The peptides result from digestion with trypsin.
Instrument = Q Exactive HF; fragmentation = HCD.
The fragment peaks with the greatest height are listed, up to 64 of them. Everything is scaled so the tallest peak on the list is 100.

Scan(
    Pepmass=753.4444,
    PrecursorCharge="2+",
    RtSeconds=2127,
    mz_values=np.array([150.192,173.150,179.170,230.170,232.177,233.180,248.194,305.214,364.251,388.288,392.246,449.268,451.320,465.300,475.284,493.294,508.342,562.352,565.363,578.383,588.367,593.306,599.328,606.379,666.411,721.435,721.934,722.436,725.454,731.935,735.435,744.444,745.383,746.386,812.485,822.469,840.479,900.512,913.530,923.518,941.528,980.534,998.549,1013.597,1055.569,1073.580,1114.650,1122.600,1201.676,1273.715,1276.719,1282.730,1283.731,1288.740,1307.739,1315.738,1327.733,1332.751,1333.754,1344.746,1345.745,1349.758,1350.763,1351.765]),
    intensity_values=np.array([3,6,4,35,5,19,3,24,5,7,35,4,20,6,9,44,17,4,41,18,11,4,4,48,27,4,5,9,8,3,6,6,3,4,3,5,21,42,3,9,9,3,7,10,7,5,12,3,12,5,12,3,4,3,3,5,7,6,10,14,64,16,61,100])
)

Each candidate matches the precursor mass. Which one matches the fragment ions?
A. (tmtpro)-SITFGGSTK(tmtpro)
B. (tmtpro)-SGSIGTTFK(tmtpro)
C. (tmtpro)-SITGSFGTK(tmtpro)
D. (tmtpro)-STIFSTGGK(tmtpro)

D. Count of matched b and y ions: 6 for A, 5 for B, 6 for C and 14 for D.

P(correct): 99%
Interpreted peaks: b3 = 606.38 | b2 = 493.29 | y6 = 900.51 | y3 = 565.36 | b1 = 392.25 | y4 = 666.41 | intact tag = 305.21 | b5 = 840.48 | y1 = 451.32 | a3 = 578.38 | y2 = 508.34 | y8 = 1114.65 | b3-H2O = 588.37 | y7 = 1013.60 | b2-H2O = 475.28 | b6 = 941.53 | b6-H2O = 923.52 | b8 = 1055.57 | b7 = 998.55 | b4-H2O = 735.44 | a2 = 465.30 | prec-H2O(2+) = 744.44 | a1 = 364.25 | b5-H2O = 822.47 | a6 = 913.53 | a5 = 812.49 | b7-H2O = 980.53